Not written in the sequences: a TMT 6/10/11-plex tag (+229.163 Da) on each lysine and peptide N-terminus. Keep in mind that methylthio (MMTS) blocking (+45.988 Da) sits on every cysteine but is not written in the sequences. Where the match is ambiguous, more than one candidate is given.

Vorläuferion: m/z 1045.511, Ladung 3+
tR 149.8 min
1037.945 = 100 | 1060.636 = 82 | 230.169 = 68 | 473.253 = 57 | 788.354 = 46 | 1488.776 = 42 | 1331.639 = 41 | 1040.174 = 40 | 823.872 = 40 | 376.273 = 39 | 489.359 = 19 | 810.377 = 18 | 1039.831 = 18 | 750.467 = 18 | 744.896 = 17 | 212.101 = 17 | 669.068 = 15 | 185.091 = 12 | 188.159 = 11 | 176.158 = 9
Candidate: AGDGRPCPTAESASAPSEDPNVNFLK
Certainty: high, 90%
Formula: C127[13C]8H214N34[15N]2O45S2 | Calculated monoisotopic mass: 3133.5214 Da | Backbone bonds with an ion: 7 of 25 | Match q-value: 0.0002 | Organism: Rattus norvegicus | Order taken from the database: A1-D3, G4-S14, P16-D19, P20-V22, N23-F24
Peak assignments: 1037.945 b19^2+, 1060.636 y7, 230.169 intact tag, 473.253 b3, 788.354 b14^2+, 1488.776 y11, 1331.639 y23^2+, 1040.174 p-17^3+ 13C, 823.872 b15^2+, 376.273 y1, 489.359 y2, 1039.831 p-17^3+, 750.467 y4, 744.896 y11^2+, 212.101 int(PN), 185.091 int(PS)

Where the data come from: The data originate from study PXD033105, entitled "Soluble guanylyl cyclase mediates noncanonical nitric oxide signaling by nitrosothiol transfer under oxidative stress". Organisms in this study: Mus musculus and Rattus norvegicus. Proteins were cut into peptides with trypsin. The spectra were recorded on Q Exactive HF.